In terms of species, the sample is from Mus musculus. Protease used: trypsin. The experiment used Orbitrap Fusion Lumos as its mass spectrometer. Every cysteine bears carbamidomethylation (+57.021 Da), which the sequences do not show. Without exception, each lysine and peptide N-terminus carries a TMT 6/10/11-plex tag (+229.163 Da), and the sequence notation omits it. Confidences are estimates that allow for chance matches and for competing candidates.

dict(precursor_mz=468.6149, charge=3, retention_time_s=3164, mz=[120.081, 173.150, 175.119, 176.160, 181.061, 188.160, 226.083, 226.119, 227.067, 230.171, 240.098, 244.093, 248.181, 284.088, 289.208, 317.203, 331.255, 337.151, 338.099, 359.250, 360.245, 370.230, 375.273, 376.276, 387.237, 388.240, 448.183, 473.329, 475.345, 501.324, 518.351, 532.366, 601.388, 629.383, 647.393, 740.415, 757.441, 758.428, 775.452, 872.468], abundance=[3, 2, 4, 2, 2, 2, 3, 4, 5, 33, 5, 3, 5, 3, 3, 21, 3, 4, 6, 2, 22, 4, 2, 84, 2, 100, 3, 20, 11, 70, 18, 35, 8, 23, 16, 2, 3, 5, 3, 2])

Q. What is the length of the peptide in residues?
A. It contains 9 residues.

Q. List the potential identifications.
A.
1. SALQQDGVK, high

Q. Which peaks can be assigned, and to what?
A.
  376.28 y1
  475.35 y2
  532.37 y3
  647.39 y4
  775.45 y5
  317.20 b1
  388.24 b2
  501.32 b3
  629.38 b4
  757.44 b5
  872.47 b6
  359.25 y1-NH3
  758.43 y5-NH3
  370.23 b2-H2O
  740.42 b5-NH3
  289.21 a1
  360.25 a2
  473.33 a3
  601.39 a4
  244.09 QD internal
  230.17 cleaved tag

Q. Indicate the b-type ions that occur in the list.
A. b1, b2, b3, b4, b5 and b6.

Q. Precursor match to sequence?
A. Calculated m/z 468.6135 implies an error of +3.1 ppm.

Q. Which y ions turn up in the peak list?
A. y1, y2, y3, y4 and y5.